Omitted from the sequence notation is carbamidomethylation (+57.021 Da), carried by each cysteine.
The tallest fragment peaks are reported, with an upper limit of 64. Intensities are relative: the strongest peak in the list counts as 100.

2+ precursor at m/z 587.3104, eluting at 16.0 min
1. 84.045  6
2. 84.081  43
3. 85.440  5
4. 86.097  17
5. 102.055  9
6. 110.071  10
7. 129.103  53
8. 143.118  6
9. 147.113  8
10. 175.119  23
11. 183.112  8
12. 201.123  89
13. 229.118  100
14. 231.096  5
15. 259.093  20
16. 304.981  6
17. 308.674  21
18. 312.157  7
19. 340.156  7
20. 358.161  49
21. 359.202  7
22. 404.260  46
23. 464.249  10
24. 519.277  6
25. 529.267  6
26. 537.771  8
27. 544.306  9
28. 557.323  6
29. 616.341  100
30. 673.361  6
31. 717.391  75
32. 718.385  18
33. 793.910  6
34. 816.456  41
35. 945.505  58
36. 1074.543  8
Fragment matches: 175.119 (y1 +R), 404.260 (y3 +KT), 616.341 (y5 +PD), 308.674 (y5^2+), 717.391 (y6 +T), 359.202 (y6^2+), 816.456 (y7 +V), 945.505 (y8 +E), 1074.543 (y9 +E), 537.771 (y9^2+), 229.118 (b2 +VE), 358.161 (b3 +E), 464.249 (y8-18^2+), 529.267 (y9-17^2+), 201.123 (a2), 231.096 (int(EE-28)), 259.093 (int(EE)), 84.045 (Imm-E-18), 84.081 (Imm-K-17), 102.055 (Imm-E)
Top hit: VEEVTPDKTR - 99%
Chemical formula: C49H84N14O19; Calculated mass: 1172.6037 Da; Matched intensity: 80%; Backbone bonds with an ion: 7 of 9; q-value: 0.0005; From protein: 60S ribosomal protein L18a (DPMN_117837, A0A9D4GGG1); Species: Dreissena polymorpha; Precursor neutral mass: 1172.606 Da; Stretches of unproven order: P6-D7, K8-T9

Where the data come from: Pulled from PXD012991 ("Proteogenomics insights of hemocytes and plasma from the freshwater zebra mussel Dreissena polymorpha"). The sample originates from Dreissena polymorpha. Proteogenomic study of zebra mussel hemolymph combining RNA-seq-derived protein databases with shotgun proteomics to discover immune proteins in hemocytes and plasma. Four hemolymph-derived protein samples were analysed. Protease used: trypsin. Instrument: Q Exactive.